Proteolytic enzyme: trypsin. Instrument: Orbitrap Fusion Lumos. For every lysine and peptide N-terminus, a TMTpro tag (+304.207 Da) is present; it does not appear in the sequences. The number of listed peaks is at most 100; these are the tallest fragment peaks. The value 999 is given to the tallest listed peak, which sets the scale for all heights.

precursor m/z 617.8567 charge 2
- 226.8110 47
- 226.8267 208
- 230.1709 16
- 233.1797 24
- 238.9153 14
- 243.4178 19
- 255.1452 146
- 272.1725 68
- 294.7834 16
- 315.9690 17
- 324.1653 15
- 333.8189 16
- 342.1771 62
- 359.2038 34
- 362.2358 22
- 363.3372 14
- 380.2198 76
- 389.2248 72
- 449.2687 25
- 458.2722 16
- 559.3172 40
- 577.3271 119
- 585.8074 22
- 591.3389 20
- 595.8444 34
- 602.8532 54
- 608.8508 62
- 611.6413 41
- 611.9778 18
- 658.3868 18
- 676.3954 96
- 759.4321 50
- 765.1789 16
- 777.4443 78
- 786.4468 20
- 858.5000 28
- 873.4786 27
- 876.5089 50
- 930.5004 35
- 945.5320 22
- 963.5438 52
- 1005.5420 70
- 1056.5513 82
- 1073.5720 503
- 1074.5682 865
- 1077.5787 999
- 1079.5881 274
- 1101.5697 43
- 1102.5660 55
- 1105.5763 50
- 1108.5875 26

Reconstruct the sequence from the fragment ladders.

The 2+ precursor at m/z 617.8567 corresponds to a neutral mass of 1233.699 Da.

In the y series, reading runs from the C-terminus and begins at water plus a proton (19.018):
y2 272.1725: +253.1547 = tentatively P + R, order unknown
y3 359.2038: +87.0313 = S
y4 458.2722: +99.0684 = V
y5 559.3172: +101.0450 = T
y6 658.3868: +99.0696 = V
y7 786.4468: +128.0600 = Q
y8 873.4786: +87.0318 = S
From: last y ion; to: whole peptide (MH+); difference: 361.23 = G with the terminal +304.21

Take a proton (1.007) as the start and read the b series from the N-terminus:
b1 362.2358: +361.2285 = G with the terminal +304.21
b2 449.2687: +87.0329 = S
b3 577.3271: +128.0584 = Q
b4 676.3954: +99.0683 = V
b5 777.4443: +101.0489 = T
b6 876.5089: +99.0646 = V
b7 963.5438: +87.0349 = S
Taking water and the last b ion from MH+ leaves 253.15 = tentatively P + R, order unknown

Combined: GSQVTVS[gap 253.1547]. These steps give only the mass of each gap.

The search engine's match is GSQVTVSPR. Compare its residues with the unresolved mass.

PR weighs 253.154, for the gap of 253.1547.
Peptide mass: 1233.700 Da (calculated).

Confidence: 99%
Labelled peaks:
m/z 255.1452: y2-NH3
m/z 272.1725: y2
m/z 342.1771: y3-NH3
m/z 359.2038: y3
m/z 362.2358: b1
m/z 449.2687: b2
m/z 458.2722: y4
m/z 559.3172: y5
m/z 577.3271: b3
m/z 608.8508: prec-H2O^2
m/z 658.3868: y6
m/z 676.3954: b4
m/z 759.4321: b5-H2O
m/z 777.4443: b5
m/z 786.4468: y7
m/z 858.5000: b6-H2O
m/z 873.4786: y8
m/z 876.5089: b6
m/z 945.5320: b7-H2O
m/z 963.5438: b7